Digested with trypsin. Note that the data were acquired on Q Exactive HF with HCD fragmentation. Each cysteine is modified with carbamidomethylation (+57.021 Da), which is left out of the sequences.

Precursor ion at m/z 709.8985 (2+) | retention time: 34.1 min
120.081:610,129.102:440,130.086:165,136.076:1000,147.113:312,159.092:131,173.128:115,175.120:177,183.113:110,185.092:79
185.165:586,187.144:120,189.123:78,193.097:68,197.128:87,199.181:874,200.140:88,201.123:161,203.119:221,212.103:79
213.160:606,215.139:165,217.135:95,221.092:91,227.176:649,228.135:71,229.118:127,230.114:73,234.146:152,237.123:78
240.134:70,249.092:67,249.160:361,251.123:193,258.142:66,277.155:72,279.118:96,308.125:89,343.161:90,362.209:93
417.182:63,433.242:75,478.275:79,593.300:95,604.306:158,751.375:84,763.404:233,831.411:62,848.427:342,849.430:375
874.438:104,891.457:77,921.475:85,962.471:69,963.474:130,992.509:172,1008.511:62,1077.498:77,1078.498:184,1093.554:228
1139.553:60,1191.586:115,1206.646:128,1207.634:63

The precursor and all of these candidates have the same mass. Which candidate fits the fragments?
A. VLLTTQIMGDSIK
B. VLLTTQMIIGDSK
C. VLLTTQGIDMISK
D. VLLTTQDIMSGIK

C, peptide VLLTTQGIDMISK. Number of matched b and y ions: 7 for A, 8 for B, 10 for C and 7 for D.

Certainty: secure, 99%
Explained peaks: 129.102 y1-H2O | 130.086 y1-NH3 | 147.113 y1 | 185.165 a2 | 213.160 b2 | 234.146 y2 | 417.182 internal GIDM | 478.275 y4 | 593.300 y5 | 763.404 y7 | 874.438 y8-NH3 | 891.457 y8 | 992.509 y9 | 1093.554 y10 | 1206.646 y11
Probable second peptide in the scan: LLIDNPFGNASQK [z=2] - 227.176 b2 | 433.242 y4 | 604.306 y6 | 751.375 y7 | 848.427 y8 | 962.471 y9 | 1077.498 y10